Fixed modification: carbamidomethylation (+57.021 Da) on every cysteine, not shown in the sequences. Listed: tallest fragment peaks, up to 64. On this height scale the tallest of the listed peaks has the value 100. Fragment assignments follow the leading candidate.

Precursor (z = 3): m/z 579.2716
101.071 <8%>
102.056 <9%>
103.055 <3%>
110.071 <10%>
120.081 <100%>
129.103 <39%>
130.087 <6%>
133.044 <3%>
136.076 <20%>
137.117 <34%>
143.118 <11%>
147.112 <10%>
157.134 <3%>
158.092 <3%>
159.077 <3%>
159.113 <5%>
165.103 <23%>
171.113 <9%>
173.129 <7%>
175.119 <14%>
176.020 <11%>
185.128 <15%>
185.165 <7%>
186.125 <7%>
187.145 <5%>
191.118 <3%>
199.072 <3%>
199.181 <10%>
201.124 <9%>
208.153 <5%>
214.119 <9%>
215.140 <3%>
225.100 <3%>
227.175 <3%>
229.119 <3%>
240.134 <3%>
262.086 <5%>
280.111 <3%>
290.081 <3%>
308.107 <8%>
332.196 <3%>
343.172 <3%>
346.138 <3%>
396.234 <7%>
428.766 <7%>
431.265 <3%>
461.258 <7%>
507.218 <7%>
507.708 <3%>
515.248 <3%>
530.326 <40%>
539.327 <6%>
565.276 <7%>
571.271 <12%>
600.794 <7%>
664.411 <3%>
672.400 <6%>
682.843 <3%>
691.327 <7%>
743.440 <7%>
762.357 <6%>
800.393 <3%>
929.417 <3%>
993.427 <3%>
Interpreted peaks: 185.13 is y1 +R[+10.0083], 332.20 is y2 +F, 431.27 is y3 +V, 993.43 is y8, 565.28 is y9++ +K[+8.0142], 600.79 is y10++ +A, 308.11 is b2 +FC, 800.39 is y7-CH4SO, 280.11 is a2, 102.06 is Imm-E, 120.08 is Imm-F, 133.04 is Imm-C(cam)
Putative peptide: FCEVAK[+8.0142]ENGM[+15.9949]DVFR[+10.0083] 0.60
Observed mass: 1734.793 Da

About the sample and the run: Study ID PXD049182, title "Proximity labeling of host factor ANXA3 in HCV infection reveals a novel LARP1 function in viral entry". Sample conditions: organism: Homo sapiens; hepatitis C virus; strain: Huh7.5; material: cell lysate streptavidin pull-down; extract: biotinylated proteins, streptavidin enrichment, in-gel trypsin digest. Enzyme: trypsin. For these measurements the instrument was Q Exactive and fragmentation was done by HCD.